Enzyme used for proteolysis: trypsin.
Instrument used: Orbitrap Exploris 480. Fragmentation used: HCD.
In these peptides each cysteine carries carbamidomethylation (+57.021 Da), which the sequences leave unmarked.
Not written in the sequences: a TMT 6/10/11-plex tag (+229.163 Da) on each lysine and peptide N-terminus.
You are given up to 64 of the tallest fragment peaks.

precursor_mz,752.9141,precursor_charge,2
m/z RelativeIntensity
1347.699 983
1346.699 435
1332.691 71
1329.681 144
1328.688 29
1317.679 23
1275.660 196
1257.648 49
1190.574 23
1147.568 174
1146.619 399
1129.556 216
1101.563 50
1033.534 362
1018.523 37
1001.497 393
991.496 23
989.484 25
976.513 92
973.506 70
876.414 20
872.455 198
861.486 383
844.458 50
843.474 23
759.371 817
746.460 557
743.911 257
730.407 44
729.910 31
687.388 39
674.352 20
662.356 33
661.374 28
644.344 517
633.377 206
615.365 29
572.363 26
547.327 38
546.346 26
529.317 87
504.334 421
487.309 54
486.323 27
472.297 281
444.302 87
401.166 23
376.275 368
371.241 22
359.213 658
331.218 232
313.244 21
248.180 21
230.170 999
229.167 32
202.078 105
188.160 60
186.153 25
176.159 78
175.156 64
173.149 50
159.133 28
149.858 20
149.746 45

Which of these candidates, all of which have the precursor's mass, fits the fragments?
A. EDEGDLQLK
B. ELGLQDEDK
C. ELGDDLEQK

Result: C, ELGDDLEQK. Matching b and y ions: 4 for A, 8 for B and 16 for C.

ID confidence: confident
Fragment ions:
m/z 230.170: tag ion
m/z 759.371: b5
m/z 359.213: b1
m/z 746.460: y4
m/z 644.344: b4
m/z 504.334: y2
m/z 1146.619: y8
m/z 1001.497: b7
m/z 861.486: y5
m/z 376.275: y1
m/z 1033.534: y7
m/z 472.297: b2
m/z 743.911: parent-H2O++
m/z 331.218: a1
m/z 1129.556: b8
m/z 633.377: y3
m/z 872.455: b6
m/z 976.513: y6
m/z 529.317: b3
m/z 444.302: a2
m/z 973.506: a7
m/z 487.309: y2-NH3
m/z 844.458: y5-NH3
m/z 1101.563: a8
m/z 615.365: y3-H2O
m/z 486.323: y2-H2O
m/z 843.474: y5-H2O
m/z 401.166: int LGDD